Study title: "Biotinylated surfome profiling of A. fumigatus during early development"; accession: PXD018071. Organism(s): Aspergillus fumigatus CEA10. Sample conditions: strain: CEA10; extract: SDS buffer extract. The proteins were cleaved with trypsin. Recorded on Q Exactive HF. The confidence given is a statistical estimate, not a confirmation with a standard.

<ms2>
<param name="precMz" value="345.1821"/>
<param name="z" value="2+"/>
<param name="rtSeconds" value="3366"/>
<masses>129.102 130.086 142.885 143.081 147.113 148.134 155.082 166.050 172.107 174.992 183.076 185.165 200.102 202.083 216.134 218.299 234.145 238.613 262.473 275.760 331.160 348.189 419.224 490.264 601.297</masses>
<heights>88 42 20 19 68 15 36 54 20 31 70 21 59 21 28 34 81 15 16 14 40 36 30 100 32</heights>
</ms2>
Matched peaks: {"490.264": "y5", "129.102": "y1-H2O", "234.145": "y2", "183.076": "b2-NH3", "147.113": "y1", "200.102": "b2", "130.086": "y1-NH3", "331.160": "y3-NH3", "348.189": "y3", "601.297": "y6-NH3", "419.224": "y4", "216.134": "y2-H2O", "202.083": "NS internal", "172.107": "a2", "143.081": "AA internal"}
First choice: AQAANSK (prob. 0.99)
PTMs: none
Formula: C27H48N10O11
Precursor error: -1.1 ppm
Matched intensity: 74%
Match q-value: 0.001